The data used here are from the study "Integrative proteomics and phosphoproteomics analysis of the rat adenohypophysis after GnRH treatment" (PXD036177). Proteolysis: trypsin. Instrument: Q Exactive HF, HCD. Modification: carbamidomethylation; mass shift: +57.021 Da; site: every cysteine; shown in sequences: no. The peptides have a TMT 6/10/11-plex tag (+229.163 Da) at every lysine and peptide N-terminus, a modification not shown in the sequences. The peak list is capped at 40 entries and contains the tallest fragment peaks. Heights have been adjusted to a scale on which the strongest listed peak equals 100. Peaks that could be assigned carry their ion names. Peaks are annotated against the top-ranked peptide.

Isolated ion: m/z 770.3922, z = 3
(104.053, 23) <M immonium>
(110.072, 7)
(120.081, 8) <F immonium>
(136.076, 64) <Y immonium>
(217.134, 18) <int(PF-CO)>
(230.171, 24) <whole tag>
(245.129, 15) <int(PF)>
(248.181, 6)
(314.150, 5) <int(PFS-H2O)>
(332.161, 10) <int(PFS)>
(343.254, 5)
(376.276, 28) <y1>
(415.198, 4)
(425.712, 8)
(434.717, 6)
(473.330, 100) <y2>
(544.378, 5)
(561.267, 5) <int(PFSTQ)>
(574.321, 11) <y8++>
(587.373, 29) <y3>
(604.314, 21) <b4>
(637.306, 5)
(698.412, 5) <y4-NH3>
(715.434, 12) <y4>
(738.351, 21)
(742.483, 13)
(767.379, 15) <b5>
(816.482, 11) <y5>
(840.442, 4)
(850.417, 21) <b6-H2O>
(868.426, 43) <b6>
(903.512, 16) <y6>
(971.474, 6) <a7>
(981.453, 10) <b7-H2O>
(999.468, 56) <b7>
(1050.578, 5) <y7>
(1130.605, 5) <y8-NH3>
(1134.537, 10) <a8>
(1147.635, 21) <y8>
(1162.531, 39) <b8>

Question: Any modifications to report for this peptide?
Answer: No, nothing to report.

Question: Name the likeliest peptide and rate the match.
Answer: TASDYTMYPFSTQNPK
Confidence: 0.99

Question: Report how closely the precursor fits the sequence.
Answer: By calculation the m/z is 770.3890, which means an error of +4.2 ppm.